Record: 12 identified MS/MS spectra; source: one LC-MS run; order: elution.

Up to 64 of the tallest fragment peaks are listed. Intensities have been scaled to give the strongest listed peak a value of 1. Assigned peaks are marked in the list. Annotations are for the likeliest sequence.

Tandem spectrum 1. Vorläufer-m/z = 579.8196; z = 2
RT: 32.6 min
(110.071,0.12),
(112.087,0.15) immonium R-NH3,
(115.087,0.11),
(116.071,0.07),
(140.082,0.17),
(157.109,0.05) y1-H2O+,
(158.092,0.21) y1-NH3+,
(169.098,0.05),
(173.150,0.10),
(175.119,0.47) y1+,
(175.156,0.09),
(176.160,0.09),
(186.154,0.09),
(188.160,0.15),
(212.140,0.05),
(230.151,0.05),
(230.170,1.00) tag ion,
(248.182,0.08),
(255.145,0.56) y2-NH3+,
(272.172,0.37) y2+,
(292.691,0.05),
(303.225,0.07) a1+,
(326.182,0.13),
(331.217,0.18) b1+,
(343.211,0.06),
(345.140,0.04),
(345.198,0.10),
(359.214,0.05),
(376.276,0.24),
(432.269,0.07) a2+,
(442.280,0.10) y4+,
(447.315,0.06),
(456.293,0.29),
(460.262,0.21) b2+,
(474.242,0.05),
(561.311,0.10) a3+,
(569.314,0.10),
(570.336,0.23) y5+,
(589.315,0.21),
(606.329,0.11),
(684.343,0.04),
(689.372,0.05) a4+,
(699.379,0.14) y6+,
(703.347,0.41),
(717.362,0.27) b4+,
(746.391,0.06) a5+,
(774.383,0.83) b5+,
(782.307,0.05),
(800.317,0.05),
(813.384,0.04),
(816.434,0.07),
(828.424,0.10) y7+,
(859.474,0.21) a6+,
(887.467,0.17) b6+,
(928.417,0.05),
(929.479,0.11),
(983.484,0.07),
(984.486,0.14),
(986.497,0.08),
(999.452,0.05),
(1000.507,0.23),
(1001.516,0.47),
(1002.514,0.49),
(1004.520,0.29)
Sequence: [TMT6plex]-TEEQGIPR
Estimated confidence: good
Other contenders: none
Probably mixed in: [TMT6plex]-ETQDLPAR [z=2] - y3+ 343.211, y4+ 456.293, b4+ 703.347, b5+ 816.434

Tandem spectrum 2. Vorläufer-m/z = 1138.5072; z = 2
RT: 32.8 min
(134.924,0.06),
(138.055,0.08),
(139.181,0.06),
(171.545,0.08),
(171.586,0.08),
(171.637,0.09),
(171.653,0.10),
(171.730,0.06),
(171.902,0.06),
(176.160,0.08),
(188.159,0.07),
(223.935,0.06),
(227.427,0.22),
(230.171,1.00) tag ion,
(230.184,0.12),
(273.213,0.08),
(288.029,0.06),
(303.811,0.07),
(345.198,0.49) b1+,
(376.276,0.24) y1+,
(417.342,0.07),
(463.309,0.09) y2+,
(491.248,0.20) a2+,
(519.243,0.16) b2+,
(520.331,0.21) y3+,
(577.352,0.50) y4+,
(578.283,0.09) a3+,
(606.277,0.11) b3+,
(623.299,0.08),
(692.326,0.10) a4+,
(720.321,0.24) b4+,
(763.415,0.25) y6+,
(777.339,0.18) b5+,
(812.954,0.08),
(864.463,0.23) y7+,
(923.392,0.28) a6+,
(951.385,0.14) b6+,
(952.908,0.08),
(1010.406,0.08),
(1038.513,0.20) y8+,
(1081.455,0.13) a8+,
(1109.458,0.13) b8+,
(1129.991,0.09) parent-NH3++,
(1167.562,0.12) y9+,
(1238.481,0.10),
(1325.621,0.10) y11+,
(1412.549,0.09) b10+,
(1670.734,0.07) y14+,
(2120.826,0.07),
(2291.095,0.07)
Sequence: [+229.1629]-DC[+71.0371]SNGC[+71.0371]SAEC[+71.0371]TGEGGSK[+229.1629]
Estimated confidence: good
Other contenders: none
Protein: Branched-chain-amino-acid aminotransferase, cytosolic (BCAT1, P54687) | Protein's organism: Homo sapiens

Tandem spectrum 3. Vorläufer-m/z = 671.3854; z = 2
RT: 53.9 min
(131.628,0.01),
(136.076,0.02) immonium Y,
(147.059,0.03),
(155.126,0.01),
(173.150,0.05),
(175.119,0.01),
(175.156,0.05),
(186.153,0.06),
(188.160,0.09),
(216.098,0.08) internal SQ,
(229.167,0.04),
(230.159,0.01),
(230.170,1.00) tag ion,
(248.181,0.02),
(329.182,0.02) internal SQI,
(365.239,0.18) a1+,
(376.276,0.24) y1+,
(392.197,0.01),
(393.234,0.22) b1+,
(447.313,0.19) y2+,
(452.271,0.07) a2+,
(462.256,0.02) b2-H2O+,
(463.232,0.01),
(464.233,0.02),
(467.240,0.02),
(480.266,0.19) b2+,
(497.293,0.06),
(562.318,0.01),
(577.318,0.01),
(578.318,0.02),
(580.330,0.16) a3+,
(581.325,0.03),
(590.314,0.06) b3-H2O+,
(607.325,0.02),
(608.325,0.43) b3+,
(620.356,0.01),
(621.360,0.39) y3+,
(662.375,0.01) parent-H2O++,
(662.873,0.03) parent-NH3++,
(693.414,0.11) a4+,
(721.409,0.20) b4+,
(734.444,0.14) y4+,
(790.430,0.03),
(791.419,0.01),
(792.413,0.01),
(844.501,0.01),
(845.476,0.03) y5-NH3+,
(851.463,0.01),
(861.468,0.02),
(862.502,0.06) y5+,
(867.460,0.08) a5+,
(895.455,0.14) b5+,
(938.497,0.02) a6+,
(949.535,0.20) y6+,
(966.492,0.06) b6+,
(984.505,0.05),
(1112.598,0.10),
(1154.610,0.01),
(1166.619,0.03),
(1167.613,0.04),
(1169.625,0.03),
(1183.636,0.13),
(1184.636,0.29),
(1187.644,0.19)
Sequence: [+229.1629]-YSQIC[+71.0371]AK[+229.1629]
Estimated confidence: good
Other contenders: none

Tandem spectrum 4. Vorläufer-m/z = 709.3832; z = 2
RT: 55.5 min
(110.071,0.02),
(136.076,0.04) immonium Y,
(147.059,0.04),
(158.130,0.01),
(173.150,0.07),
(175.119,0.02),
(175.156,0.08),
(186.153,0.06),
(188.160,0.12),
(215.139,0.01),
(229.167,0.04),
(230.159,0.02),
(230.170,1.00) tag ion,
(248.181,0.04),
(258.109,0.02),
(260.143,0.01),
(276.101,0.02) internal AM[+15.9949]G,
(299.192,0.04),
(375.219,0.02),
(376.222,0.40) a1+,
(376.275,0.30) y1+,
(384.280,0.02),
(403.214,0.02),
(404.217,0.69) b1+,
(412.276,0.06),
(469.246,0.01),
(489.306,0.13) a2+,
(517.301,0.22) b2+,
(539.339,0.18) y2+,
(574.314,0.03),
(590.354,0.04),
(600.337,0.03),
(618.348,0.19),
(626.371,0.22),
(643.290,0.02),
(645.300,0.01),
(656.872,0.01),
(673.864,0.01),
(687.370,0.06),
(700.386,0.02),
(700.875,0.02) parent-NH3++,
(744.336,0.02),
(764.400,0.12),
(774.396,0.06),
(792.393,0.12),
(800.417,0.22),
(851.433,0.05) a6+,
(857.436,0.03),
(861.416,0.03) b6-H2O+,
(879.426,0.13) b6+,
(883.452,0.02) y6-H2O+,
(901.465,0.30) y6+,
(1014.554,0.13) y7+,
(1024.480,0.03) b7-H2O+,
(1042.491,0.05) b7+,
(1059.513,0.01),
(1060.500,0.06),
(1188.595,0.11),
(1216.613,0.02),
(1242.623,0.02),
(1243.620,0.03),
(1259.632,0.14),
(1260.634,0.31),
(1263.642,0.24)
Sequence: [+229.1629]-C[+71.0371]ISAM[+15.9949]GYK[+229.1629]
Estimated confidence: good
Other contenders: none
Protein: Leupaxin (LPXN, O60711) | Protein's organism: Homo sapiens

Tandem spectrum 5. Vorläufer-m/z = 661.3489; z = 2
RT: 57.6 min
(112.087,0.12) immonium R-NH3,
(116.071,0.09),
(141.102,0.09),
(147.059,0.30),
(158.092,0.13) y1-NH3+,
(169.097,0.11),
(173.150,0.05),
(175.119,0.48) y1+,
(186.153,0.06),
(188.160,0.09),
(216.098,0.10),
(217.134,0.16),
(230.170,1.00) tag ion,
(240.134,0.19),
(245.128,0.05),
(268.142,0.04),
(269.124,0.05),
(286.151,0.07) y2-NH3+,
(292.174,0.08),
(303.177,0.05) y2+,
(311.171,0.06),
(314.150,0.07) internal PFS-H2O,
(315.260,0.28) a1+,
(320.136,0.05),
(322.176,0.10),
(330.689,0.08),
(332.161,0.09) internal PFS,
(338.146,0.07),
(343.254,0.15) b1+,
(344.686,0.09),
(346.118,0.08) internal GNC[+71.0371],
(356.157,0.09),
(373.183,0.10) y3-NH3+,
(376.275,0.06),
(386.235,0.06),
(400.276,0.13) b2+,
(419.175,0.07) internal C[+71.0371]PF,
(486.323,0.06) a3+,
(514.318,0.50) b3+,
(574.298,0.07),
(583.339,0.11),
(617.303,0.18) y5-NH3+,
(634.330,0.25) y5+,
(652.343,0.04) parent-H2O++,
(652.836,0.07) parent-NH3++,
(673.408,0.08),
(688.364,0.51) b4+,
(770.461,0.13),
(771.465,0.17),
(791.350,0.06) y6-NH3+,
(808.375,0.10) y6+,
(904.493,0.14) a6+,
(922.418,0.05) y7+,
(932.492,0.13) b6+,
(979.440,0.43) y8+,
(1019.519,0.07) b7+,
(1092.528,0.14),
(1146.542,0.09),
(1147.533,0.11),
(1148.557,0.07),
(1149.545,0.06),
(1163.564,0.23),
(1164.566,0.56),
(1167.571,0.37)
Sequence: [+229.1629]-IGNC[+71.0371]PFSQR
Estimated confidence: good
Other contenders: none

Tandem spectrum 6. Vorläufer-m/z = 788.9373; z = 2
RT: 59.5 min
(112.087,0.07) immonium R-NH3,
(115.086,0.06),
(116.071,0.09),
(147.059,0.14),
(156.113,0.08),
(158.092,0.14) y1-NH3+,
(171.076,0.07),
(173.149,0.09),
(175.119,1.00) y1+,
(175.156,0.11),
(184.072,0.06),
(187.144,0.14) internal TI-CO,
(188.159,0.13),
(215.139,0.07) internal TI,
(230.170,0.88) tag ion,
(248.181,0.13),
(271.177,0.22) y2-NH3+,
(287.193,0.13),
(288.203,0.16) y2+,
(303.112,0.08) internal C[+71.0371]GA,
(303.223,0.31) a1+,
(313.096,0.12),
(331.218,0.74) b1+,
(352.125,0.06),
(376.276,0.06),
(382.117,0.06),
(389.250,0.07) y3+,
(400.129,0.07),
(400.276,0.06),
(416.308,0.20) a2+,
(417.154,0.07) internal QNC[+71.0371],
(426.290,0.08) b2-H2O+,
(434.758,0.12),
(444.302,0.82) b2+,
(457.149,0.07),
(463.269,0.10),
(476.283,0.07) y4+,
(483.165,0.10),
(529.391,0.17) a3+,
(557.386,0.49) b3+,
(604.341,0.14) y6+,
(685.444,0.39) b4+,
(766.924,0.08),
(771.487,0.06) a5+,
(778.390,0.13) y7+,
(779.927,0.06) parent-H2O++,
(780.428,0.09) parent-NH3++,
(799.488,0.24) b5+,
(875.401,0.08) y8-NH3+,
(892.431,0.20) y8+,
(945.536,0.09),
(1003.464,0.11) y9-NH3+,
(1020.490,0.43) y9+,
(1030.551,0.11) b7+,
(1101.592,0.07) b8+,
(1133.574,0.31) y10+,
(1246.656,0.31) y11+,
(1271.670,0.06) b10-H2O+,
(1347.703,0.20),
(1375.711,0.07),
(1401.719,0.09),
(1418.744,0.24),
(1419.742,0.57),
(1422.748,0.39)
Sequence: [+229.1629]-TLIQNC[+71.0371]GASTIR
Estimated confidence: good
Other contenders: none
Protein: T-complex protein 1 subunit gamma (CCT3, P49368) | Protein's organism: Homo sapiens

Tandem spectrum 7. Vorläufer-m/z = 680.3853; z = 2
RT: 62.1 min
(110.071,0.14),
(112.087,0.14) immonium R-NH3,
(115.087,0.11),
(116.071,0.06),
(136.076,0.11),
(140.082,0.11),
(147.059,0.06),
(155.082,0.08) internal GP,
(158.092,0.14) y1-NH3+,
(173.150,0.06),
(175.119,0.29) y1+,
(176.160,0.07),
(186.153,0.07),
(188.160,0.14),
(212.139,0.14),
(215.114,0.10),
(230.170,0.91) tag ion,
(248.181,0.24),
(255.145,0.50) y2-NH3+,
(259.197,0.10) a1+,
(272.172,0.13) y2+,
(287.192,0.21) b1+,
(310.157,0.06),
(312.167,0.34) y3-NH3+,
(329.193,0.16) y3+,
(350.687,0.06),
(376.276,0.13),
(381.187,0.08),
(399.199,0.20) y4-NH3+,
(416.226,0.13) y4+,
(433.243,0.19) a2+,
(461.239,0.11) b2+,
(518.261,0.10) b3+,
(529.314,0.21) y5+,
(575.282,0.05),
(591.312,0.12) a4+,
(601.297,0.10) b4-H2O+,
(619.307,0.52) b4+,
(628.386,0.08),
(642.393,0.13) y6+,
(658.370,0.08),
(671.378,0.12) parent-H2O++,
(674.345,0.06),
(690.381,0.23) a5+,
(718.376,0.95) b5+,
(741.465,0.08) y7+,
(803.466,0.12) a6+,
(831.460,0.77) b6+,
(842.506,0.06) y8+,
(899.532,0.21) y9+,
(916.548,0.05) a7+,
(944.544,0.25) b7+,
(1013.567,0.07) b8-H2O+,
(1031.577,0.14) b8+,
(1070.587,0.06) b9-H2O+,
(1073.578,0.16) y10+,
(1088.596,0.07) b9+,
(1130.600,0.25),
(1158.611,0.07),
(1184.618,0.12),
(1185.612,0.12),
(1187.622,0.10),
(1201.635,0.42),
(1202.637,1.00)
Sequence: [+229.1629]-GC[+71.0371]GTVLLSGPR
Estimated confidence: good
Other contenders: none
Protein: Large ribosomal subunit protein eL18 (RPL18, Q07020) | Protein's organism: Homo sapiens

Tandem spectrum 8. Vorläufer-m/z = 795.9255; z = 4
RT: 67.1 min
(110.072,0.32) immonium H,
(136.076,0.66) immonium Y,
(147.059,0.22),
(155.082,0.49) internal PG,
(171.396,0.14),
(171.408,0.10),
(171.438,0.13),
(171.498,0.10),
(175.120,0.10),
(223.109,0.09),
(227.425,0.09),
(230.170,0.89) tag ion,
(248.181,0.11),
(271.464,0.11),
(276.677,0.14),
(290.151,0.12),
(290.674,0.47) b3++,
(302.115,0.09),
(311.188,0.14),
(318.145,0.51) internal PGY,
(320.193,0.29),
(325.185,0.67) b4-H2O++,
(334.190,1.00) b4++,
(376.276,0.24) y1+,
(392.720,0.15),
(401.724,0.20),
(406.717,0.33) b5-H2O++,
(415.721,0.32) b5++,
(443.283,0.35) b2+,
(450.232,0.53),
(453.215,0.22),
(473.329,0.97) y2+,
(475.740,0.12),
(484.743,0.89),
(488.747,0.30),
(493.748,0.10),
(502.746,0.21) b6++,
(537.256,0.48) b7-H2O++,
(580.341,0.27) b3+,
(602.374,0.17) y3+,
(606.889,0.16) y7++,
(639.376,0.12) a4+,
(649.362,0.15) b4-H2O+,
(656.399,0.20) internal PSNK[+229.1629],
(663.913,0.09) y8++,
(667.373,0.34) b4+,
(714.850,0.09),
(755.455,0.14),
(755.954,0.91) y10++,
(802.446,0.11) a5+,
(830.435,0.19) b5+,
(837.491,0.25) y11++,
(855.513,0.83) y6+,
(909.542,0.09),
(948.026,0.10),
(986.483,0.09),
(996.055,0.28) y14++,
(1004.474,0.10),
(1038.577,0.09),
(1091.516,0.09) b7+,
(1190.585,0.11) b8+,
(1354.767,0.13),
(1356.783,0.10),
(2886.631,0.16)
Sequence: [+229.1629]-VNHSYC[+71.0371]SVPGYYPSNK[+229.1629]PGVEPK[+229.1629]
Estimated confidence: good
Other contenders: none
Protein: E3 SUMO-protein ligase PIAS4 (PIAS4, Q8N2W9) | Protein's organism: Homo sapiens

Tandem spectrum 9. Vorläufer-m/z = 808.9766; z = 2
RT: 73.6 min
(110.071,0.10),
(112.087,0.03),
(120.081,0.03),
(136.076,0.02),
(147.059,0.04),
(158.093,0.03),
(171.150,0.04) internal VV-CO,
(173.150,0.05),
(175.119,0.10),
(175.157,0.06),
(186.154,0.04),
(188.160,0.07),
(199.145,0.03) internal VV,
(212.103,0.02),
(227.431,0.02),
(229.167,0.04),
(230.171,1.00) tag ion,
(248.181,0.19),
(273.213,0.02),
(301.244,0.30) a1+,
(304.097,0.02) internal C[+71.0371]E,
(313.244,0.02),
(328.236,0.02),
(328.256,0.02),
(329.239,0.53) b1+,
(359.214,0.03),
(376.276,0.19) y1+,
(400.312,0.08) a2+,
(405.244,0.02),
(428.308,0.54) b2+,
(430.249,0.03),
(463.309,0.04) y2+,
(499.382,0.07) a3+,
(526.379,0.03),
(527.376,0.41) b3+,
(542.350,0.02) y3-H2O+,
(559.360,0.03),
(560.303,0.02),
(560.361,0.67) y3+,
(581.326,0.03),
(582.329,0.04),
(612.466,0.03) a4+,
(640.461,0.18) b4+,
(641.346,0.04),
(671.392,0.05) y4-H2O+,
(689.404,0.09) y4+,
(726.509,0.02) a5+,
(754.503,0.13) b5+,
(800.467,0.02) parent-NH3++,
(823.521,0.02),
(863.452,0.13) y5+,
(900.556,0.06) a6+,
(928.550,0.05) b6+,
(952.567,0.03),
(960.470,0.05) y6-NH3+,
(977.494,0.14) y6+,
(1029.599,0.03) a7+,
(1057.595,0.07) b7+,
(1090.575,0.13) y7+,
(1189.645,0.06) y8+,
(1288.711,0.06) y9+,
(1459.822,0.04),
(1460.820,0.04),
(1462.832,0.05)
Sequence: [+229.1629]-VVVLNC[+71.0371]EPSK[+229.1629]
Estimated confidence: good
Other contenders: none
Protein: Protein RRP5 homolog (PDCD11, Q14690) | Protein's organism: Homo sapiens

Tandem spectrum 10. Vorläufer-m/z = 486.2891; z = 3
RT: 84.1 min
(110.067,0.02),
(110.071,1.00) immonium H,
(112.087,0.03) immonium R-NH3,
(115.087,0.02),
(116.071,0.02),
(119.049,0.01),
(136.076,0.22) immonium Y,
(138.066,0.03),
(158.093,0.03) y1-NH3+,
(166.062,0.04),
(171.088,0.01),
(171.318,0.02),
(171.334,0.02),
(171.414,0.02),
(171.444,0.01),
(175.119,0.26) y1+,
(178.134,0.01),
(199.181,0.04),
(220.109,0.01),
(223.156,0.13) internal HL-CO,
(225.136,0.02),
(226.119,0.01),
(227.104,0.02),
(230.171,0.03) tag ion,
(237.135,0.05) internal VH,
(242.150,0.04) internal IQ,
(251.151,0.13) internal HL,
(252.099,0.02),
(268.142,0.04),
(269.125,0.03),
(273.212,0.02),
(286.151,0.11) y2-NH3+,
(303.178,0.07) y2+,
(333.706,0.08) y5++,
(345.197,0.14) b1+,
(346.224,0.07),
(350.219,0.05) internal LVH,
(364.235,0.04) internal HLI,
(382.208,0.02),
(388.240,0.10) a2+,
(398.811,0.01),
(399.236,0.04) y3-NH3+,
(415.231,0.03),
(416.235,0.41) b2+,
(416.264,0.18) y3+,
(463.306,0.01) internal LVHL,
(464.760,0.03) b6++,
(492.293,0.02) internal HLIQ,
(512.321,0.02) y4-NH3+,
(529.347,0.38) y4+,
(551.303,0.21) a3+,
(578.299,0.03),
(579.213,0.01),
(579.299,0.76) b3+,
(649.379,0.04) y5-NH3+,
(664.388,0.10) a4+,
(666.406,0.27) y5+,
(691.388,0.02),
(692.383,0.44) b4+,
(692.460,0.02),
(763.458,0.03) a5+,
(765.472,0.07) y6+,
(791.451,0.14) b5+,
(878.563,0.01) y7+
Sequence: [TMT6plex]-DAYLVHLIQR
Estimated confidence: firm
Other contenders: none
Protein: Probable ATP-dependent RNA helicase DDX49 (DDX49, Q9Y6V7) | Protein's organism: Homo sapiens

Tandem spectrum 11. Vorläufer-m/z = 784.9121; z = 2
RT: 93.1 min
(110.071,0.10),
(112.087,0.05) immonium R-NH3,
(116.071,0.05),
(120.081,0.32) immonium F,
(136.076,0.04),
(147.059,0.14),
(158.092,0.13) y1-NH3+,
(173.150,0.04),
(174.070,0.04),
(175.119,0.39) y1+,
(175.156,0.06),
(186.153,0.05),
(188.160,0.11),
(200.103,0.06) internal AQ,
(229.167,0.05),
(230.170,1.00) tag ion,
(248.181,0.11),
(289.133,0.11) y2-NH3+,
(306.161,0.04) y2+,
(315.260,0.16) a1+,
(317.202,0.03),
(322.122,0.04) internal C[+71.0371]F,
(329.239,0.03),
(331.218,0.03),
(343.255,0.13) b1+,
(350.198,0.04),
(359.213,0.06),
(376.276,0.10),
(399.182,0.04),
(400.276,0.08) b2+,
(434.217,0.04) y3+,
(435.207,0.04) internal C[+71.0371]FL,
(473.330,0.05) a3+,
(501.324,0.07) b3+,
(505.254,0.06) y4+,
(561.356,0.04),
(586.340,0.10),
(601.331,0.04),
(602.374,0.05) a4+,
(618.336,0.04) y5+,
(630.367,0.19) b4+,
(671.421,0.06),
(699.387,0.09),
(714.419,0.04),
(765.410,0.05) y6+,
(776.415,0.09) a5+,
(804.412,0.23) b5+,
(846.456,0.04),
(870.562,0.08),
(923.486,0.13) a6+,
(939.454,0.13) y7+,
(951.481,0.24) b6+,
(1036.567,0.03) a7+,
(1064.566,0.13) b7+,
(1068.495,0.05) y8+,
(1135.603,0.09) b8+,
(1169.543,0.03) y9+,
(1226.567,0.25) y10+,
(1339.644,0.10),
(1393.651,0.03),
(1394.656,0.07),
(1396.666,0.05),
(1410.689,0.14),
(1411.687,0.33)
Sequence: [+229.1629]-LGTEC[+71.0371]FLAQMR
Estimated confidence: good
Other contenders: none
Protein: Centromere/kinetochore protein zw10 homolog (ZW10, O43264) | Protein's organism: Homo sapiens

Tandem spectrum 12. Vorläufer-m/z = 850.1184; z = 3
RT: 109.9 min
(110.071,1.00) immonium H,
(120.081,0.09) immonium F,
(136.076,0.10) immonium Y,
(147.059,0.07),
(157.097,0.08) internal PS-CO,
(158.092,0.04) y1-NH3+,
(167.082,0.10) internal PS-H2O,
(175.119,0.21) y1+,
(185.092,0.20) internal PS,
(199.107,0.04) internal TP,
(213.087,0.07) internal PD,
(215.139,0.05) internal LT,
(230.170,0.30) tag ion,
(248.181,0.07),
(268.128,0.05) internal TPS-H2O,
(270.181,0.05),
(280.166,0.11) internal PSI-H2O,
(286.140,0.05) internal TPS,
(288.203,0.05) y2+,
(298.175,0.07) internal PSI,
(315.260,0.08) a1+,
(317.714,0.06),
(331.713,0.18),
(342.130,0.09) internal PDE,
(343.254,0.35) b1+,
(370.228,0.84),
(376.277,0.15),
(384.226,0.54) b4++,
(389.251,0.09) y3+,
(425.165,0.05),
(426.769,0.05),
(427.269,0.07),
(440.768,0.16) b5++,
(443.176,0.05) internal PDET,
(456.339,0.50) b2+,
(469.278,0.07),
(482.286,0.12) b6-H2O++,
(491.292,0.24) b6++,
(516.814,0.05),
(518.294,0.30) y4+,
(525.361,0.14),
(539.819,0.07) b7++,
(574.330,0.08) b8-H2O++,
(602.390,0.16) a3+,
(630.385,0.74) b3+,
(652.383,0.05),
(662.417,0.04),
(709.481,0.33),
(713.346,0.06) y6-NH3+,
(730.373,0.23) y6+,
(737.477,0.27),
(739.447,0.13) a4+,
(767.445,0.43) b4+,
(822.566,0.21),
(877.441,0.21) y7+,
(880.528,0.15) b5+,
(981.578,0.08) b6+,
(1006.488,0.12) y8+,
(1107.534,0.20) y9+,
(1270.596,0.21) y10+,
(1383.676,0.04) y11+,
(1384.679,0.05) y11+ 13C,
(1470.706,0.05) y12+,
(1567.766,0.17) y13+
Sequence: [+229.1629]-LLC[+71.0371]HLTPSIYTEFPDETLR
Estimated confidence: good
Other contenders: none
Protein: Integrator complex subunit 3 (INTS3, Q68E01) | Protein's organism: Homo sapiens

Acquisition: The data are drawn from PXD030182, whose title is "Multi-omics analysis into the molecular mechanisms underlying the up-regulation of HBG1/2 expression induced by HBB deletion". Sample from Homo sapiens. The study asks how homozygous knockout of HBB in the human erythroid progenitor cell line HUDEP2 leads to up-regulation of HBG1/2 (fetal globin). Wild-type and HBB-knockout cells (three biological replicates each) were compared by ATAC-seq, RNA-seq, TMT-labelled proteomics and TiO2-enriched phosphoproteomics. The sample: strain: HUDEP2; material: cells; mixed conditions: wild type and HBB knockout. Digestion was done with trypsin. Run on LTQ Orbitrap, fragmented with HCD.